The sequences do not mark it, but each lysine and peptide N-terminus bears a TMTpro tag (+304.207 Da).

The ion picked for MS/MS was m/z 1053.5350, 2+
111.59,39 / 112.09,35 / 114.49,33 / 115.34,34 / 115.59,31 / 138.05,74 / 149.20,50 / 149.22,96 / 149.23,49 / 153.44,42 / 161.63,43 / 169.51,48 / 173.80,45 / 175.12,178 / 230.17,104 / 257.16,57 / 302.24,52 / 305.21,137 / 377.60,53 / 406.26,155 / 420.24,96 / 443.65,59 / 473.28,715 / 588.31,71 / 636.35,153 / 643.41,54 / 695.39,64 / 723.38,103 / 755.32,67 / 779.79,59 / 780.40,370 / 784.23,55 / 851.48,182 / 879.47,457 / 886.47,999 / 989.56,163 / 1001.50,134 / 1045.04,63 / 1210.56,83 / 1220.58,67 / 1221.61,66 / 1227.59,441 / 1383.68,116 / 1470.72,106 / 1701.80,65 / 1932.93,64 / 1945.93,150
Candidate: TTESGVPEDGQLDAQVR
Match confidence: secure, 99%
Explained intensity: 73%
Bonds covered: 10 of 16
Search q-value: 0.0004
Protein: Dedicator of cytokinesis protein 6 (Dock6, Q8VDR9)
Protein positions: 94-110
Protein's organism: Mus musculus
Measured neutral mass: 2105.055 Da
Residues whose order the peaks leave open: T2-E3, P7-E8, G10-L12, A14-V16
Identified fragments:
- 175.12: y1
- 473.28: y4
- 588.31: y5
- 886.47: y8
- 1001.50: y9
- 1227.59: y11
- 1383.68: y13
- 1470.72: y14
- 406.26: b1
- 636.35: b3
- 723.38: b4
- 780.40: b5
- 879.47: b6
- 1220.58: b9
- 257.16: y2-NH3
- 1210.56: y11-NH3
- 695.39: a4
- 851.48: a6
- 112.09: imm. R-NH3
- 305.21: tag ion

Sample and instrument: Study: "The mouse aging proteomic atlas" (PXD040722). The sample originates from Mus musculus. Sample details: strain: C57BL/6J; genotype: wild type; mixed in run: ages 6, 15, 24 and 30 months. Protease: trypsin. The spectra were recorded on Orbitrap Fusion Lumos.